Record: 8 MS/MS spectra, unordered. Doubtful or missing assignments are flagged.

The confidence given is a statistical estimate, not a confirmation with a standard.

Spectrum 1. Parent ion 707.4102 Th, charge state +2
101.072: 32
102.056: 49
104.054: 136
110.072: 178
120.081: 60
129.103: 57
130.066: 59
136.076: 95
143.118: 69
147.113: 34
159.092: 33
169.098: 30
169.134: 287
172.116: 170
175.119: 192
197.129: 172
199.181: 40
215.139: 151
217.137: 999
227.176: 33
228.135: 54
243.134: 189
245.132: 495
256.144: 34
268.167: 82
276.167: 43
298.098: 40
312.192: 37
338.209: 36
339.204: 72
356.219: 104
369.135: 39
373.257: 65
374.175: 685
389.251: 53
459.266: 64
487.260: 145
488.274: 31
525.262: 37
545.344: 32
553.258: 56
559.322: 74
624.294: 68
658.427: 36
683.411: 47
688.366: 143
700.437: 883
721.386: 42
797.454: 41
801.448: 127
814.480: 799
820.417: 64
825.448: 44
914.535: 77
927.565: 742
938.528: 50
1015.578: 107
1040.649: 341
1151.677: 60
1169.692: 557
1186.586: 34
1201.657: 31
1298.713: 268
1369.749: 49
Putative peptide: MIEILNPTLLTR - 99%
Formula: C63H112N16O18S; Matched intensity: 72%; Cleavages seen: 8 of 11; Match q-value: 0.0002
Annotated peaks:
101.072: 32 [none]
102.056: 49 [immonium E]
104.054: 136 [immonium M]
110.072: 178 [none]
120.081: 60 [none]
129.103: 57 [none]
130.066: 59 [none]
136.076: 95 [none]
143.118: 69 [none]
147.113: 34 [none]
159.092: 33 [none]
169.098: 30 [none]
169.134: 287 [none]
172.116: 170 [none]
175.119: 192 [y1]
197.129: 172 [internal TL-H2O]
199.181: 40 [internal IL-CO]
215.139: 151 [internal TL]
217.137: 999 [a2]
227.176: 33 [internal IL]
228.135: 54 [internal LN]
243.134: 189 [internal IE]
245.132: 495 [b2]
256.144: 34 [none]
268.167: 82 [none]
276.167: 43 [y2]
298.098: 40 [none]
312.192: 37 [internal PTL]
338.209: 36 [internal IEI-H2O]
339.204: 72 [none]
356.219: 104 [internal IEI]
369.135: 39 [none]
373.257: 65 [none]
374.175: 685 [b3]
389.251: 53 [y3]
459.266: 64 [a4]
487.260: 145 [b4]
488.274: 31 [none]
525.262: 37 [none]
545.344: 32 [none]
553.258: 56 [none]
559.322: 74 [none]
624.294: 68 [none]
658.427: 36 [none]
683.411: 47 [y6-NH3]
688.366: 143 [none]
700.437: 883 [y6]
721.386: 42 [none]
797.454: 41 [y7-NH3]
801.448: 127 [none]
814.480: 799 [y7]
820.417: 64 [none]
825.448: 44 [none]
914.535: 77 [none]
927.565: 742 [y8]
938.528: 50 [none]
1015.578: 107 [none]
1040.649: 341 [y9]
1151.677: 60 [y10-H2O]
1169.692: 557 [y10]
1186.586: 34 [none]
1201.657: 31 [none]
1298.713: 268 [none]
1369.749: 49 [none]

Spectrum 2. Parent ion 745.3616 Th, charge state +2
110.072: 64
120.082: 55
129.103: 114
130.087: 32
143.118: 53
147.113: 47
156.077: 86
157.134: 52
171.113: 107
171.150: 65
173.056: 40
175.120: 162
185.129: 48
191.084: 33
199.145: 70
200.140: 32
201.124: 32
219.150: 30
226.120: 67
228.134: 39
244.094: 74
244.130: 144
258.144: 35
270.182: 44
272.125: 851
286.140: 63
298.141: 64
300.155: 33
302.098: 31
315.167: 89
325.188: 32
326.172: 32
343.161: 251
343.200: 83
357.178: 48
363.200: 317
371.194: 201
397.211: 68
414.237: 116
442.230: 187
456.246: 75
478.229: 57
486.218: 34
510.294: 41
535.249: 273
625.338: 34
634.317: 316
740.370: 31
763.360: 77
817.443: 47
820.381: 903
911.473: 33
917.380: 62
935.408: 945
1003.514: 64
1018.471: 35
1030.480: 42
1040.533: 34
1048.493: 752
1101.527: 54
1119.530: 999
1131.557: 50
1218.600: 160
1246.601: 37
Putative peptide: GDVVALDGEVGDSTR - 99%
Formula: C60H100N18O26; Matched intensity: 82%; Cleavages seen: 12 of 14; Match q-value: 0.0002
Annotated peaks:
110.072: 64 [none]
120.082: 55 [none]
129.103: 114 [none]
130.087: 32 [none]
143.118: 53 [internal VA-CO]
147.113: 47 [none]
156.077: 86 [none]
157.134: 52 [internal AL-CO]
171.113: 107 [internal VA]
171.150: 65 [internal VV-CO]
173.056: 40 [b2]
175.120: 162 [y1]
185.129: 48 [internal AL]
191.084: 33 [none]
199.145: 70 [internal VV]
200.140: 32 [none]
201.124: 32 [none]
219.150: 30 [none]
226.120: 67 [none]
228.134: 39 [none]
244.094: 74 [none]
244.130: 144 [a3]
258.144: 35 [none]
270.182: 44 [internal VVA]
272.125: 851 [b3]
286.140: 63 [internal LDG]
298.141: 64 [none]
300.155: 33 [internal ALD]
302.098: 31 [internal DGE]
315.167: 89 [none]
325.188: 32 [none]
326.172: 32 [none]
343.161: 251 [internal GEVG]
343.200: 83 [a4]
357.178: 48 [internal ALDG]
363.200: 317 [y3]
371.194: 201 [b4]
397.211: 68 [none]
414.237: 116 [a5]
442.230: 187 [b5]
456.246: 75 [none]
478.229: 57 [y4]
486.218: 34 [none]
510.294: 41 [none]
535.249: 273 [y5]
625.338: 34 [none]
634.317: 316 [y6]
740.370: 31 [none]
763.360: 77 [y7]
817.443: 47 [none]
820.381: 903 [y8]
911.473: 33 [none]
917.380: 62 [none]
935.408: 945 [y9]
1003.514: 64 [none]
1018.471: 35 [none]
1030.480: 42 [y10-H2O]
1040.533: 34 [none]
1048.493: 752 [y10]
1101.527: 54 [y11-H2O]
1119.530: 999 [y11]
1131.557: 50 [none]
1218.600: 160 [y12]
1246.601: 37 [none]

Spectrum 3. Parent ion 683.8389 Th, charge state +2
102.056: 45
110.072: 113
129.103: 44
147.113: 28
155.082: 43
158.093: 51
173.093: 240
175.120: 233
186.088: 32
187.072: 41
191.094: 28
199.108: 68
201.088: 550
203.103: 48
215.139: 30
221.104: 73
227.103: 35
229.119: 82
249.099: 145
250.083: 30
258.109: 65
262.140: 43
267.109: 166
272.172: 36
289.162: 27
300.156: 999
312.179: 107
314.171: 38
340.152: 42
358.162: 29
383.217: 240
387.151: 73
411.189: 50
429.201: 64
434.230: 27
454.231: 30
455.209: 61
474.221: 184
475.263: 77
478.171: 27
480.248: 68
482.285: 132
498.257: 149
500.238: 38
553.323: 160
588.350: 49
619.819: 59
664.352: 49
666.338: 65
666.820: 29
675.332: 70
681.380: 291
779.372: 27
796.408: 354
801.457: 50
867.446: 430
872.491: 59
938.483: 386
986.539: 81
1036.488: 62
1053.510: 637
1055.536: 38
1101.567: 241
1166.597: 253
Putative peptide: AEIDAADQAVAHR - 99%
Formula: C56H91N19O21; Matched intensity: 72%; Cleavages seen: 11 of 12; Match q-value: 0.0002
Annotated peaks:
102.056: 45 [immonium E]
110.072: 113 [immonium H]
129.103: 44 [none]
147.113: 28 [none]
155.082: 43 [none]
158.093: 51 [y1-NH3]
173.093: 240 [a2]
175.120: 233 [y1]
186.088: 32 [none]
187.072: 41 [internal DA]
191.094: 28 [none]
199.108: 68 [none]
201.088: 550 [b2]
203.103: 48 [none]
215.139: 30 [none]
221.104: 73 [none]
227.103: 35 [none]
229.119: 82 [internal ID]
249.099: 145 [none]
250.083: 30 [none]
258.109: 65 [internal DAA]
262.140: 43 [none]
267.109: 166 [none]
272.172: 36 [none]
289.162: 27 [none]
300.156: 999 [internal IDA]
312.179: 107 [y2]
314.171: 38 [b3]
340.152: 42 [internal EID-H2O]
358.162: 29 [internal EID]
383.217: 240 [y3]
387.151: 73 [none]
411.189: 50 [b4-H2O]
429.201: 64 [b4]
434.230: 27 [y8++]
454.231: 30 [none]
455.209: 61 [none]
474.221: 184 [none]
475.263: 77 [none]
478.171: 27 [none]
480.248: 68 [none]
482.285: 132 [y4]
498.257: 149 [none]
500.238: 38 [b5]
553.323: 160 [y5]
588.350: 49 [none]
619.819: 59 [none]
664.352: 49 [y6-NH3]
666.338: 65 [none]
666.820: 29 [none]
675.332: 70 [parent-NH3++]
681.380: 291 [y6]
779.372: 27 [none]
796.408: 354 [y7]
801.457: 50 [none]
867.446: 430 [y8]
872.491: 59 [none]
938.483: 386 [y9]
986.539: 81 [none]
1036.488: 62 [y10-NH3]
1053.510: 637 [y10]
1055.536: 38 [none]
1101.567: 241 [none]
1166.597: 253 [y11]

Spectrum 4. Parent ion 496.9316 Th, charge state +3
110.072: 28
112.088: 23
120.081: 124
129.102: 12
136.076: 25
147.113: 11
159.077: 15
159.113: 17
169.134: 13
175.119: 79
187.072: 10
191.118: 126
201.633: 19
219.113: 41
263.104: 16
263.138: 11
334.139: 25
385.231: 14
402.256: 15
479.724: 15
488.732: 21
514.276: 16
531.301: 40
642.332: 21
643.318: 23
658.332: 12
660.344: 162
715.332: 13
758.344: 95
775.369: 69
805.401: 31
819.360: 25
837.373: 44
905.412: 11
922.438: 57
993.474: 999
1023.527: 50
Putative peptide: ATPPVPEEAVHSVR - 60%
Annotated peaks:
110.072: 28 [immonium H]
112.088: 23 [immonium R-NH3]
120.081: 124 [none]
129.102: 12 [none]
136.076: 25 [none]
147.113: 11 [none]
159.077: 15 [none]
159.113: 17 [none]
169.134: 13 [none]
175.119: 79 [y1]
187.072: 10 [none]
191.118: 126 [none]
201.633: 19 [none]
219.113: 41 [none]
263.104: 16 [none]
263.138: 11 [none]
334.139: 25 [none]
385.231: 14 [none]
402.256: 15 [none]
479.724: 15 [none]
488.732: 21 [none]
514.276: 16 [none]
531.301: 40 [none]
642.332: 21 [none]
643.318: 23 [none]
658.332: 12 [none]
660.344: 162 [none]
715.332: 13 [none]
758.344: 95 [none]
775.369: 69 [none]
805.401: 31 [none]
819.360: 25 [none]
837.373: 44 [none]
905.412: 11 [none]
922.438: 57 [none]
993.474: 999 [none]
1023.527: 50 [y9]

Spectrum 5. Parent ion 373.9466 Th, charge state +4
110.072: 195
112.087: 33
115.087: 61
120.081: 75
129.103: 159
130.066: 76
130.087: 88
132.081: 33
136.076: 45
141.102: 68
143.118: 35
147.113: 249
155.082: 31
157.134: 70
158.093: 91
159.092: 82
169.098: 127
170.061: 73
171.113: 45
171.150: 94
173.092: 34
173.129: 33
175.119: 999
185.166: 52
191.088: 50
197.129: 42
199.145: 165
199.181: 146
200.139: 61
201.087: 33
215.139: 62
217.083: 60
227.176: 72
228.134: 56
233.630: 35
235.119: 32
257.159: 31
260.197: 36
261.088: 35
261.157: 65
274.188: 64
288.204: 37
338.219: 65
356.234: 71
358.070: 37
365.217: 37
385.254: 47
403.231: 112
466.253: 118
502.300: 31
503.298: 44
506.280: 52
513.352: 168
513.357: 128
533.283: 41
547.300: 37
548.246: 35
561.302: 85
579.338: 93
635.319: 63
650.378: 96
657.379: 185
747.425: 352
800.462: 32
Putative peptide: NPHWSAATDPLRK - 70%
Annotated peaks:
110.072: 195 [immonium H]
112.087: 33 [immonium R-NH3]
115.087: 61 [none]
120.081: 75 [none]
129.103: 159 [y1-H2O]
130.066: 76 [none]
130.087: 88 [y1-NH3]
132.081: 33 [none]
136.076: 45 [none]
141.102: 68 [none]
143.118: 35 [none]
147.113: 249 [y1]
155.082: 31 [none]
157.134: 70 [none]
158.093: 91 [none]
159.092: 82 [immonium W]
169.098: 127 [none]
170.061: 73 [none]
171.113: 45 [none]
171.150: 94 [none]
173.092: 34 [none]
173.129: 33 [none]
175.119: 999 [none]
185.166: 52 [none]
191.088: 50 [none]
197.129: 42 [none]
199.145: 165 [none]
199.181: 146 [none]
200.139: 61 [y3-NH3++]
201.087: 33 [none]
215.139: 62 [none]
217.083: 60 [none]
227.176: 72 [none]
228.134: 56 [none]
233.630: 35 [none]
235.119: 32 [none]
257.159: 31 [none]
260.197: 36 [none]
261.088: 35 [none]
261.157: 65 [none]
274.188: 64 [none]
288.204: 37 [none]
338.219: 65 [none]
356.234: 71 [none]
358.070: 37 [none]
365.217: 37 [y6++]
385.254: 47 [none]
403.231: 112 [none]
466.253: 118 [none]
502.300: 31 [none]
503.298: 44 [none]
506.280: 52 [none]
513.352: 168 [y4]
513.357: 128 [none]
533.283: 41 [none]
547.300: 37 [none]
548.246: 35 [none]
561.302: 85 [none]
579.338: 93 [none]
635.319: 63 [none]
650.378: 96 [none]
657.379: 185 [none]
747.425: 352 [none]
800.462: 32 [y7]

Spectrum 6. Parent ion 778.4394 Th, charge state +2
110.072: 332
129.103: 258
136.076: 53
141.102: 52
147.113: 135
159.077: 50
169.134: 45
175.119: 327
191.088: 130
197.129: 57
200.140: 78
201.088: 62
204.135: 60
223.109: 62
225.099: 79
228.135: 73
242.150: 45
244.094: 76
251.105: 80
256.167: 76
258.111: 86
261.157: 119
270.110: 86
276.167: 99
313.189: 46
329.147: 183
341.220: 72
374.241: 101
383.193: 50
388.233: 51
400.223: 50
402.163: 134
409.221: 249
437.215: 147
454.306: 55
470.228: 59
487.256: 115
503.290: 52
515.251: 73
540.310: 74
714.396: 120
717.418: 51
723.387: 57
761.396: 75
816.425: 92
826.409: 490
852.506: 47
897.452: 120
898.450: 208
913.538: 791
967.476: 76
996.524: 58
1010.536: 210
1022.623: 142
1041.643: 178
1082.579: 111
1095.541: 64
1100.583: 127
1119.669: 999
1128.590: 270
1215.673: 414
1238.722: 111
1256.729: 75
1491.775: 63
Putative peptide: LADHPGLTLHLVGGR - 90%
Formula: C69H114N22O19; Matched intensity: 28%; Cleavages seen: 6 of 14; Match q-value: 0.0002
Annotated peaks:
110.072: 332 [immonium H]
129.103: 258 [none]
136.076: 53 [none]
141.102: 52 [none]
147.113: 135 [none]
159.077: 50 [none]
169.134: 45 [none]
175.119: 327 [y1]
191.088: 130 [none]
197.129: 57 [none]
200.140: 78 [none]
201.088: 62 [none]
204.135: 60 [none]
223.109: 62 [none]
225.099: 79 [none]
228.135: 73 [none]
242.150: 45 [none]
244.094: 76 [none]
251.105: 80 [none]
256.167: 76 [none]
258.111: 86 [none]
261.157: 119 [none]
270.110: 86 [none]
276.167: 99 [none]
313.189: 46 [none]
329.147: 183 [none]
341.220: 72 [none]
374.241: 101 [none]
383.193: 50 [none]
388.233: 51 [y4]
400.223: 50 [none]
402.163: 134 [none]
409.221: 249 [a4]
437.215: 147 [b4]
454.306: 55 [none]
470.228: 59 [none]
487.256: 115 [none]
503.290: 52 [y10-NH3++]
515.251: 73 [none]
540.310: 74 [none]
714.396: 120 [none]
717.418: 51 [none]
723.387: 57 [none]
761.396: 75 [none]
816.425: 92 [none]
826.409: 490 [none]
852.506: 47 [y8]
897.452: 120 [none]
898.450: 208 [none]
913.538: 791 [none]
967.476: 76 [none]
996.524: 58 [none]
1010.536: 210 [none]
1022.623: 142 [y10]
1041.643: 178 [none]
1082.579: 111 [none]
1095.541: 64 [none]
1100.583: 127 [none]
1119.669: 999 [y11]
1128.590: 270 [none]
1215.673: 414 [none]
1238.722: 111 [y12-H2O]
1256.729: 75 [y12]
1491.775: 63 [none]

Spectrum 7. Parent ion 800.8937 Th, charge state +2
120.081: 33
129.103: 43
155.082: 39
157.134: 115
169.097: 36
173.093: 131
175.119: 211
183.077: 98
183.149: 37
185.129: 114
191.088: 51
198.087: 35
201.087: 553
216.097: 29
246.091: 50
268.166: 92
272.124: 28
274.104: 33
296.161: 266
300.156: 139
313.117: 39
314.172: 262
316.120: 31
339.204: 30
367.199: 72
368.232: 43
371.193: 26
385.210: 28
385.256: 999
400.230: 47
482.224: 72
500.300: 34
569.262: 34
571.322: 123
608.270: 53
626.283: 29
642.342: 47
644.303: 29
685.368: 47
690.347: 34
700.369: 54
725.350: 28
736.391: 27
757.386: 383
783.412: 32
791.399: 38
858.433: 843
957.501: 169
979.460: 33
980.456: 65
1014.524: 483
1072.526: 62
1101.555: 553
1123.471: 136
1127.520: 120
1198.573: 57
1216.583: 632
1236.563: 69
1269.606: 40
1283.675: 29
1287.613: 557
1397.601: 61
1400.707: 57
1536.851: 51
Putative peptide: EALADSGVTGEADPLR - 99%
Formula: C66H109N19O27; Matched intensity: 82%; Cleavages seen: 12 of 15; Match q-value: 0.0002
Annotated peaks:
120.081: 33 [none]
129.103: 43 [none]
155.082: 39 [none]
157.134: 115 [internal AL-CO]
169.097: 36 [none]
173.093: 131 [a2]
175.119: 211 [y1]
183.077: 98 [b2-H2O]
183.149: 37 [none]
185.129: 114 [internal AL]
191.088: 51 [none]
198.087: 35 [none]
201.087: 553 [b2]
216.097: 29 [none]
246.091: 50 [none]
268.166: 92 [none]
272.124: 28 [none]
274.104: 33 [internal ADS]
296.161: 266 [b3-H2O]
300.156: 139 [internal LAD]
313.117: 39 [none]
314.172: 262 [b3]
316.120: 31 [none]
339.204: 30 [none]
367.199: 72 [b4-H2O]
368.232: 43 [y3-NH3]
371.193: 26 [internal ALAD]
385.210: 28 [b4]
385.256: 999 [y3]
400.230: 47 [none]
482.224: 72 [b5-H2O]
500.300: 34 [none]
569.262: 34 [b6-H2O]
571.322: 123 [y5]
608.270: 53 [none]
626.283: 29 [b7-H2O]
642.342: 47 [none]
644.303: 29 [none]
685.368: 47 [none]
690.347: 34 [none]
700.369: 54 [y6]
725.350: 28 [b8-H2O]
736.391: 27 [none]
757.386: 383 [y7]
783.412: 32 [none]
791.399: 38 [none]
858.433: 843 [y8]
957.501: 169 [y9]
979.460: 33 [none]
980.456: 65 [none]
1014.524: 483 [y10]
1072.526: 62 [none]
1101.555: 553 [y11]
1123.471: 136 [none]
1127.520: 120 [none]
1198.573: 57 [y12-H2O]
1216.583: 632 [y12]
1236.563: 69 [none]
1269.606: 40 [y13-H2O]
1283.675: 29 [none]
1287.613: 557 [y13]
1397.601: 61 [none]
1400.707: 57 [y14]
1536.851: 51 [none]

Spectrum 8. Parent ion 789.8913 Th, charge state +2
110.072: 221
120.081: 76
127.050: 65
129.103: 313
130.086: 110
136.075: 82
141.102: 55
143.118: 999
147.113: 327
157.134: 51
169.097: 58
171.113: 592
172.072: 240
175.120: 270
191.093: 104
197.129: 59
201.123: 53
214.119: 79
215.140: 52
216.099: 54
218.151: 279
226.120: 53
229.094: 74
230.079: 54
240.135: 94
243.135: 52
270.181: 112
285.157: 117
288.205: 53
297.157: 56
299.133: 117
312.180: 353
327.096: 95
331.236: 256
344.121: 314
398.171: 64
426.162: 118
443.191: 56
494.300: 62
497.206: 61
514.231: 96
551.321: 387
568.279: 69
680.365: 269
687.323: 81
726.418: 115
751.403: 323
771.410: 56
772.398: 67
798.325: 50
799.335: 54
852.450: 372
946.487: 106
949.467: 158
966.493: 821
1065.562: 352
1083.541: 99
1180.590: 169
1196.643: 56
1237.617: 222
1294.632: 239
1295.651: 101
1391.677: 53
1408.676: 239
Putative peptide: AVNGGDVNTAEGYLAK - 99%
Formula: C67H107N19O25; Matched intensity: 71%; Cleavages seen: 14 of 15; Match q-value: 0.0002
Annotated peaks:
110.072: 221 [none]
120.081: 76 [none]
127.050: 65 [none]
129.103: 313 [y1-H2O]
130.086: 110 [y1-NH3]
136.075: 82 [immonium Y]
141.102: 55 [none]
143.118: 999 [a2]
147.113: 327 [y1]
157.134: 51 [none]
169.097: 58 [none]
171.113: 592 [b2]
172.072: 240 [internal NG]
175.120: 270 [none]
191.093: 104 [none]
197.129: 59 [none]
201.123: 53 [y2-NH3]
214.119: 79 [internal VN]
215.140: 52 [none]
216.099: 54 [internal NT]
218.151: 279 [y2]
226.120: 53 [none]
229.094: 74 [internal NGG]
230.079: 54 [internal GGD]
240.135: 94 [none]
243.135: 52 [none]
270.181: 112 [none]
285.157: 117 [b3]
288.205: 53 [none]
297.157: 56 [none]
299.133: 117 [none]
312.180: 353 [none]
327.096: 95 [none]
331.236: 256 [y3]
344.121: 314 [internal NGGD]
398.171: 64 [none]
426.162: 118 [none]
443.191: 56 [none]
494.300: 62 [y4]
497.206: 61 [b6-NH3]
514.231: 96 [b6]
551.321: 387 [y5]
568.279: 69 [none]
680.365: 269 [y6]
687.323: 81 [none]
726.418: 115 [none]
751.403: 323 [y7]
771.410: 56 [none]
772.398: 67 [none]
798.325: 50 [none]
799.335: 54 [none]
852.450: 372 [y8]
946.487: 106 [none]
949.467: 158 [y9-NH3]
966.493: 821 [y9]
1065.562: 352 [y10]
1083.541: 99 [none]
1180.590: 169 [y11]
1196.643: 56 [none]
1237.617: 222 [y12]
1294.632: 239 [y13]
1295.651: 101 [none]
1391.677: 53 [none]
1408.676: 239 [y14]

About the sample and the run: Source species: Streptomyces rimosus subsp. rimosus. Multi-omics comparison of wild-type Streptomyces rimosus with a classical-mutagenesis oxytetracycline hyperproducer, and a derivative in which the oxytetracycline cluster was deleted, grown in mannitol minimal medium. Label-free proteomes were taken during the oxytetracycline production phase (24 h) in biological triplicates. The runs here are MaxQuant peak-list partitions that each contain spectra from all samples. The proteins were cleaved with trypsin. MS used: Q Exactive HF. These are deconvoluted peaks, so an ion of higher charge, the precursor included, can appear at its 1+ m/z.